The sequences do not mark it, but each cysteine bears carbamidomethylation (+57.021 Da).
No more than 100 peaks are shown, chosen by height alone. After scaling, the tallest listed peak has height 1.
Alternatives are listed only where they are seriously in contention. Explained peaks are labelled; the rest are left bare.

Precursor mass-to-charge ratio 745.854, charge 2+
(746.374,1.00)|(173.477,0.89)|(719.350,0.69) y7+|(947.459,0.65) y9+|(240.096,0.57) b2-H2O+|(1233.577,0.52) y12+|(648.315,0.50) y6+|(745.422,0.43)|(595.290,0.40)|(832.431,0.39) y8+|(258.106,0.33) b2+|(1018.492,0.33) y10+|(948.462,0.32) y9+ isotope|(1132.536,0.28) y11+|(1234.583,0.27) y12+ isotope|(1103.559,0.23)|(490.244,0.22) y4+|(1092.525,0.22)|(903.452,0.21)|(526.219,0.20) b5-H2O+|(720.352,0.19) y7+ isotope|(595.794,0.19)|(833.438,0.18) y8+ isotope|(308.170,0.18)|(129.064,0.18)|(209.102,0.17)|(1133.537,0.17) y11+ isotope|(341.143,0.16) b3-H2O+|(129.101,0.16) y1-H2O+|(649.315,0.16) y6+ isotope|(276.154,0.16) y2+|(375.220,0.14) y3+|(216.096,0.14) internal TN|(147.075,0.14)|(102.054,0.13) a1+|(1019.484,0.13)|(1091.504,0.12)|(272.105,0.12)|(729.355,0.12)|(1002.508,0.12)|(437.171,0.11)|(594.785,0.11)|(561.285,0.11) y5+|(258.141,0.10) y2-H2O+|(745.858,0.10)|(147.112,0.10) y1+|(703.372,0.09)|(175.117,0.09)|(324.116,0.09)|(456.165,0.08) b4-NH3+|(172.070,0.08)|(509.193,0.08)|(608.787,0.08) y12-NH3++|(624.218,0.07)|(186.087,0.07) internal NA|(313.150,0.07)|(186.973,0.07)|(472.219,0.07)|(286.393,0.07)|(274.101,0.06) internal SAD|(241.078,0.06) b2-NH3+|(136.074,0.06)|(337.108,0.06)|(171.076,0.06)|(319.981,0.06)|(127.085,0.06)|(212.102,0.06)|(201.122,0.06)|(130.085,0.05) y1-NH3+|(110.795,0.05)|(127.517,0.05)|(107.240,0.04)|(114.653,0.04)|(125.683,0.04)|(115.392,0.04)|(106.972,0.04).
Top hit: EQTNADLASADVEK (confidence 99%)
Modified residues: none
Residues whose order the peaks leave open: E1-Q2

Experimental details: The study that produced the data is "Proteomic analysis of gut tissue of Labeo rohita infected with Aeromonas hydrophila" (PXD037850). Source species: Labeo rohita. Sample conditions: material: intestine tissue; treatment: vehicle (PBS injection); time: 48 hours post infection. Proteins were subjected to digestion with trypsin. Spectra from Orbitrap Fusion, fragmentation method HCD.